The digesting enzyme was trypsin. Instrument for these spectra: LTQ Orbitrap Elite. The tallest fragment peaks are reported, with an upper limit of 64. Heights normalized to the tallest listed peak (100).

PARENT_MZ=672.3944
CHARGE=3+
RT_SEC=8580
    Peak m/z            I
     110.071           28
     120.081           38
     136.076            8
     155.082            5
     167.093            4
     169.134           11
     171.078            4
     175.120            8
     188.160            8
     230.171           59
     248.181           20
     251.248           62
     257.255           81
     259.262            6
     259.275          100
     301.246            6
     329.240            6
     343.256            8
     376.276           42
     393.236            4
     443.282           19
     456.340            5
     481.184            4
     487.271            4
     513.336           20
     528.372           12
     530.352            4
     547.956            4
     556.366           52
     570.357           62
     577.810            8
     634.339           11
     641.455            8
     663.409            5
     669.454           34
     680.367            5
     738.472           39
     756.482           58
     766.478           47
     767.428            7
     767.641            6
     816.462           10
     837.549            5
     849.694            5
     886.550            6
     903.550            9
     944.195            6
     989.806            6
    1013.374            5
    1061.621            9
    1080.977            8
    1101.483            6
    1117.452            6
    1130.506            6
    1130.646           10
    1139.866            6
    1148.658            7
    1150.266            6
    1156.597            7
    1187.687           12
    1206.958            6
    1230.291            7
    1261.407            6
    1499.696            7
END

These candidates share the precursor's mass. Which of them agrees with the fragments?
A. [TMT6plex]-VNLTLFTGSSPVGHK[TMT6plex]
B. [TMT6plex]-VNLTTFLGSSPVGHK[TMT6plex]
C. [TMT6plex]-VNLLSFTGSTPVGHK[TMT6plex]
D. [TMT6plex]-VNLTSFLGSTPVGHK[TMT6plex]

Option C. A count of matched b and y ions gives 7 for A, 7 for B, 12 for C and 9 for D.

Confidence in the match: 0.99
What each peak is:
ion	m/z
y3	570.357
cleaved tag	230.171
b5	756.482
b3	556.366
y5	766.478
y1	376.276
b5-H2O	738.472
F immonium	120.081
b4	669.454
H immonium	110.071
y2	513.336
b2	443.282
a3	528.372
b9-H2O	1130.646
b8	1061.621
b6	903.550
a4	641.455
b9	1148.658
a1	301.246
b1	329.240